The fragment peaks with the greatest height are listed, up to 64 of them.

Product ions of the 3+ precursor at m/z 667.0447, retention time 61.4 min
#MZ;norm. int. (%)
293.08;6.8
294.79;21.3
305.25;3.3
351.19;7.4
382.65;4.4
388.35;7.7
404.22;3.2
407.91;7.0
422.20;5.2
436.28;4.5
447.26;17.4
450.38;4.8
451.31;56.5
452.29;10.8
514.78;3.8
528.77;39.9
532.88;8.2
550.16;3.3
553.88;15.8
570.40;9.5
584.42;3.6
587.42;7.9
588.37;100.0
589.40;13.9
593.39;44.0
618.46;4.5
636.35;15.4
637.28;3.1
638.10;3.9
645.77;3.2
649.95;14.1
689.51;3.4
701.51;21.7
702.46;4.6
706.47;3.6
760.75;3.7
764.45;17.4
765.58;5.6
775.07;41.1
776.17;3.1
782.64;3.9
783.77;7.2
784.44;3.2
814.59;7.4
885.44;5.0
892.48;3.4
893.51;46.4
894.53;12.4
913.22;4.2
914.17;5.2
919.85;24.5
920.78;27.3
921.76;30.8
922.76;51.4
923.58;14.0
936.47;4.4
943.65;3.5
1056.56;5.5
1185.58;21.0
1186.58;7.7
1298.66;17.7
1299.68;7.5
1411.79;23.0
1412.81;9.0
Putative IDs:
  (tmtpro)-MSIQEYELIHK(tmtpro) 99%
Chemical formula: C78[13C]14H149N17[15N]4O25S; Mass error: +0.9 ppm; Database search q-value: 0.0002; Protein: Phosducin (PDC, P20941); Organism: Homo sapiens; Measured neutral mass: 1998.112 Da
Explained peaks: y2^2 at 294.79, y3^2 at 351.19, y4^2 at 407.91, b1 at 436.28, b5^2 at 447.26, y1 at 451.31, y1 13C at 452.29, b6^2 at 528.77, y6^2 at 553.88, y2-H2O at 570.40, b7-H2O^2 at 584.42, y2 at 588.37, y2 13C at 589.40, b7^2 at 593.39, b3 at 636.35, b3 13C at 637.28, b8^2 at 649.95, y3 at 701.51, y3 13C at 702.46, b9^2 at 706.47, b4 at 764.45, b4 13C at 765.58, b10^2 at 775.07, y10^2 at 782.64, y4 at 814.59, b5 at 893.51, b5 13C at 894.53, y5 at 943.65, b6 at 1056.56, b7 at 1185.58, b7 13C at 1186.58, b8 at 1298.66, b8 13C at 1299.68, b9 at 1411.79, b9 13C at 1412.81

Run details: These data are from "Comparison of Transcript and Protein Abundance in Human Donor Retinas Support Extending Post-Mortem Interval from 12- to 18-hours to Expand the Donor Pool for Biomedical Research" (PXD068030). The sample is from Homo sapiens. Sample conditions: material: retina (macular punch inferior to fovea); mixed in multiplex: post-mortem interval 12 h and 18 h, 7 donors; fraction: high pH fraction 29% acetonitrile. The proteins were cleaved with trypsin. Fragmentation: CID; instrument: Orbitrap Eclipse. Low-resolution MS/MS; allow 0.5 m/z on fragment masses.